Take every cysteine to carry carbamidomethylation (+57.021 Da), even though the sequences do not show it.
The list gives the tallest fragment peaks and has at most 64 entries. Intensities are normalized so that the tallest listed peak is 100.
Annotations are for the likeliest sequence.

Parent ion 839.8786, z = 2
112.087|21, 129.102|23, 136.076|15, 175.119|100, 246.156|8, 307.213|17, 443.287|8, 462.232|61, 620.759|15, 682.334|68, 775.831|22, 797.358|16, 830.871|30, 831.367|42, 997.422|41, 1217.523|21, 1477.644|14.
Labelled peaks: 175.119 -> y1 +R | 246.156 -> y2 +A | 682.334 -> y5 +CYL | 797.358 -> y6 +D | 1217.523 -> y9 +QYE | 775.831 -> y12++ +PVD[Cation:Na] | 462.232 -> b4 | 997.422 -> b8 | 307.213 -> b3-H2O | 830.871 -> prec-H2O++ | 831.367 -> prec-NH3++ | 112.087 -> imm(R-NH3) | 136.076 -> imm(Y)
Candidates: {"KPVDQYEDCYLAR with a sodium ion in place of a proton (+21.982 Da); the site is not settled": "90%"}
Protein match: Serotransferrin (Tf, Q921I1)
Protein's organism: Mus musculus

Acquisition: The sample comes from Mus musculus. The digesting enzyme was trypsin. The instrument in this experiment was Q Exactive.